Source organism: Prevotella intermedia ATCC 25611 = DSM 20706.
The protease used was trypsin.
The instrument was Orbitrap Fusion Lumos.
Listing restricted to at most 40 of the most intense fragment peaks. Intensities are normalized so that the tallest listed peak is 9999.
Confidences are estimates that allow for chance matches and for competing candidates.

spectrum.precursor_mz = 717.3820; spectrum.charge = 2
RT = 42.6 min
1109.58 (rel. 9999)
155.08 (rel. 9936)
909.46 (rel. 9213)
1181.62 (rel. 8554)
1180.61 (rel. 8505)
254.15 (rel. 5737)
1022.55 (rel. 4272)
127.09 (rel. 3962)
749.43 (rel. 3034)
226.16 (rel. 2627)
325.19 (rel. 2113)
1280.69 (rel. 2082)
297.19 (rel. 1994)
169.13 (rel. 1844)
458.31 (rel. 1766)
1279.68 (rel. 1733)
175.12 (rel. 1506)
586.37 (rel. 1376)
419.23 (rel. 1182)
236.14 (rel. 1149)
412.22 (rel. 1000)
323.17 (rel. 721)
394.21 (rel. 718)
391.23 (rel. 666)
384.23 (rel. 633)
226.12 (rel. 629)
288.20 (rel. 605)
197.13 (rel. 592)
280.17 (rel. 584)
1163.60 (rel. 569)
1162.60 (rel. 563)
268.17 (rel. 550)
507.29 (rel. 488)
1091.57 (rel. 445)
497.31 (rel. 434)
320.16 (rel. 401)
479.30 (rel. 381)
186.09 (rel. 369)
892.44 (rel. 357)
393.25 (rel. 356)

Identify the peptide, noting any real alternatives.
GPVASIC[Carbamidomethyl]YQGLLR 0.99

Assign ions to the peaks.
175.12 y(1); 288.20 y(2); 458.31 y(4); 586.37 y(5); 749.43 y(6); 909.46 y(7); 1022.55 y(8); 1109.58 y(9); 1180.61 y(10); 1279.68 y(11); 155.08 b(2); 254.15 b(3); 325.19 b(4); 412.22 b(5); 892.44 y(7)-NH3; 1091.57 y(9)-H2O; 1162.60 y(10)-H2O; 236.14 b(3)-H2O; 394.21 b(5)-H2O; 507.29 b(6)-H2O; 127.09 a(2); 226.16 a(3); 297.19 a(4); 384.23 a(5); 169.13 int. PV-CO; 186.09 int. QG; 197.13 int. PV; 268.17 int. PVA; 1163.60 y(10)-H2O 13C; 1181.62 y(10) 13C; 1280.69 y(11) 13C